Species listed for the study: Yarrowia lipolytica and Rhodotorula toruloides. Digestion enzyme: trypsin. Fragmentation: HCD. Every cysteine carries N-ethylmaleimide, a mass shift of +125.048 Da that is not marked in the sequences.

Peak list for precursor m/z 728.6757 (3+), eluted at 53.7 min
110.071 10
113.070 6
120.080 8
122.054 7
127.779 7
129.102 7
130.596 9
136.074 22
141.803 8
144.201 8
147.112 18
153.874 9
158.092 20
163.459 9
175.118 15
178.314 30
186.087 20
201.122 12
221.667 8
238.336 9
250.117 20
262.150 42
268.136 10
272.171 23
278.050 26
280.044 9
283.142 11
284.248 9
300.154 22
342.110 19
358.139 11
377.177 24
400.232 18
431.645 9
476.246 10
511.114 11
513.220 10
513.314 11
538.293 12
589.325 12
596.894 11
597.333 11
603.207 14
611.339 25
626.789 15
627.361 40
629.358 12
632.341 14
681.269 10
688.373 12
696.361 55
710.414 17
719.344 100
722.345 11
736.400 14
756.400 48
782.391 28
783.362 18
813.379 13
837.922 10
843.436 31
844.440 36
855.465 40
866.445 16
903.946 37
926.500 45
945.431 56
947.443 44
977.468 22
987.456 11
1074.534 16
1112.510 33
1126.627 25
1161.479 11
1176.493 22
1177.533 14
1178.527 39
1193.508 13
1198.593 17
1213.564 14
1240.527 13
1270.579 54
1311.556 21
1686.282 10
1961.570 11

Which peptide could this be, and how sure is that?
1) ETM[+15.9949]NENWHSLAVENIQPR (0.99)

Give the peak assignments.
immonium H = 110.07, y1-NH3 = 158.09, y1 = 175.12, y2 = 272.17, int(AVE) = 300.15, y3 = 400.23, y4 = 513.31, b5-H2O = 603.21, y5 = 627.36, y11 2+ = 632.34, y6 = 756.40, y13 2+ = 782.39, y14-H2O 2+ = 837.92, y7 = 855.47, y15 2+ = 903.95, y8 = 926.50, y16 2+ = 977.47, y10 = 1126.63, b11-H2O = 1311.56